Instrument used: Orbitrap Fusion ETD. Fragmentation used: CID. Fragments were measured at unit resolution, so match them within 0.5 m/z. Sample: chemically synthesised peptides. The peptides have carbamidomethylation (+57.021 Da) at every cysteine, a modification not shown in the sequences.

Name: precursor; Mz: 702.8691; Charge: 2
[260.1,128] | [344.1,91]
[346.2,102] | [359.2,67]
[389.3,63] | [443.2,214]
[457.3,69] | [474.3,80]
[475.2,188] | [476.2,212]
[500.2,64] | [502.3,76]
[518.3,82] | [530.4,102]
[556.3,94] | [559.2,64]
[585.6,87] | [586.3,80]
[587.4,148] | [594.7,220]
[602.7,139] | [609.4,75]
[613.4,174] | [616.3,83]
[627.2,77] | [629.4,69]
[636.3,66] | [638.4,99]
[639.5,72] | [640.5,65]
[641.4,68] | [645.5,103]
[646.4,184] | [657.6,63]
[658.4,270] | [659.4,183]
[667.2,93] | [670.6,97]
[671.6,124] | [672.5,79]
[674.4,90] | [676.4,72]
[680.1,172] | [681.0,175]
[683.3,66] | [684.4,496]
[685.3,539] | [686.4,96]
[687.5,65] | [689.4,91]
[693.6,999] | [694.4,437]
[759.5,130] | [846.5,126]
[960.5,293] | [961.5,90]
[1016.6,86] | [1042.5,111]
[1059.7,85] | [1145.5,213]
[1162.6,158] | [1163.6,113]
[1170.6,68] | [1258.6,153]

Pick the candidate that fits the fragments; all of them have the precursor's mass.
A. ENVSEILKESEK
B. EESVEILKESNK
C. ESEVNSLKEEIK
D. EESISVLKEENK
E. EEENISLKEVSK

Final answer: C, ESEVNSLKEEIK.

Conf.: 99%
Peak annotations:
693.6 prec-H2O^2+
960.5 y8
1145.5 b10
646.4 y5
1258.6 b11
759.5 y6
260.1 y2
846.5 y7
1042.5 y9-NH3
346.2 b3
530.4 y9^2+
638.4 y11^2+
961.5 y8 iso1
1016.6 b9
1059.7 y9
518.3 y4
1170.6 y10-H2O
559.2 b5
389.3 y3